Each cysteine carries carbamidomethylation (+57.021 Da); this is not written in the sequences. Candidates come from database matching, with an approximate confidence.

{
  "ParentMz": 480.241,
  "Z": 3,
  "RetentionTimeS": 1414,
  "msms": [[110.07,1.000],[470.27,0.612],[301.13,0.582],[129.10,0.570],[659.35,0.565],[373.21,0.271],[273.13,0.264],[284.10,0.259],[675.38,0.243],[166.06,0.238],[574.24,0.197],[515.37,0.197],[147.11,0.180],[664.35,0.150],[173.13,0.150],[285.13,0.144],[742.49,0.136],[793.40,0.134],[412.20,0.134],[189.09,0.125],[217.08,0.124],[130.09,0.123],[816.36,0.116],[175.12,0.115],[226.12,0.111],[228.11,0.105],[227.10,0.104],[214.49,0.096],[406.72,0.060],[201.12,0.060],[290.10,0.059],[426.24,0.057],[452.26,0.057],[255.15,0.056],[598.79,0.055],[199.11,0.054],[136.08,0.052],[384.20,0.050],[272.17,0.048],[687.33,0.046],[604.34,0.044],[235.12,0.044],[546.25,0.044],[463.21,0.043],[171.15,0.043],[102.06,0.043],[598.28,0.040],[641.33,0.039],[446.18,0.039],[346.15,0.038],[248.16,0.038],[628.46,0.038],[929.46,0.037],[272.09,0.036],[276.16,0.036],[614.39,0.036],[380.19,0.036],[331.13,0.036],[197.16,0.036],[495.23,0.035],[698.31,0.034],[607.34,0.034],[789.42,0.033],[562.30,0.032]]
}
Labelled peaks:
immonium H	110.07
y(1)-H2O+	129.10
y(3)+	373.21
b(4)+	574.24
y(1)+	147.11
y(1)-NH3+	130.09
b(6)+	816.36
b(5)+	687.33
immonium E	102.06
b(3)+	446.18
b(7)+	929.46
y(2)+	276.16
internal-ELH	380.19
Shortlist:
- CREQLELHPEK (0.99)
Chemical formula: C60H99N19O20S | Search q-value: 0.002
Apparently also in the isolation window: KLSSDLEGHPTPR, 3+, precursor 479.59. Ions: y(1)+ 175.12, y(2)+ 272.17, y(4)+ 470.27, y(5)+ 607.34, y(6)+ 664.35, y(7)+ 793.40

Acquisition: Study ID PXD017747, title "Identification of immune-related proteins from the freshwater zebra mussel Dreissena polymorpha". Biological source: Dreissena polymorpha. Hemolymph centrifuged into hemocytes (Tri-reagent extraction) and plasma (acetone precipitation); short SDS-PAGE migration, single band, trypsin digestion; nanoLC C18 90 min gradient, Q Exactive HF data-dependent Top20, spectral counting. Protease: trypsin. Source instrument: Q Exactive HF.